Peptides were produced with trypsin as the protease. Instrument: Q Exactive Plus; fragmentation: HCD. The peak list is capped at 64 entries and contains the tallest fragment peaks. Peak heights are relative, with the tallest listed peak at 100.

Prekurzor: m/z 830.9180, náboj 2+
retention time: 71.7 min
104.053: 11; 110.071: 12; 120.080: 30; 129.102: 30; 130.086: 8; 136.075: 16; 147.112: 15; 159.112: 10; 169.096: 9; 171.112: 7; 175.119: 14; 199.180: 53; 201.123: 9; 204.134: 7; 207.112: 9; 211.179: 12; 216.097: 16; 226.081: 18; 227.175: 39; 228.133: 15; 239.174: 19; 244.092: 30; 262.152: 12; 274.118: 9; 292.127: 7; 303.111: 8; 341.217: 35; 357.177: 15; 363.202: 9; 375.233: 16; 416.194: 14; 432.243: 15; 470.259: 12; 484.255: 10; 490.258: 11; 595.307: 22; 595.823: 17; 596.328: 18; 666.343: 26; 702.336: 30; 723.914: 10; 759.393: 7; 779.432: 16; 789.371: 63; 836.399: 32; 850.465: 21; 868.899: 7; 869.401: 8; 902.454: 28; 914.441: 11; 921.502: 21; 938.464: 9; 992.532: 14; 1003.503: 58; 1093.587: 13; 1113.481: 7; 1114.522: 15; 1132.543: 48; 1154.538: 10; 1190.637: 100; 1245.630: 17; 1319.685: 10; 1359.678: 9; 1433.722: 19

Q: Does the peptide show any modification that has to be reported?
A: None.

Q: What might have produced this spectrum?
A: {"LGMNLETISPDDLSR": "99%"}

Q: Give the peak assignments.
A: 175.119 [y1+] | 262.152 [y2+] | 375.233 [y3+] | 490.258 [y4+] | 702.336 [y6+] | 789.371 [y7+] | 902.454 [y8+] | 1003.503 [y9+] | 1132.543 [y10+] | 1245.630 [y11+] | 1359.678 [y12+] | 171.112 [b2+] | 416.194 [b4+] | 1114.522 [y10-H2O+] | 1154.538 [b11-NH3+] | 303.111 [int(GMN)] | 357.177 [int(NLE)] | 104.053 [immonium M]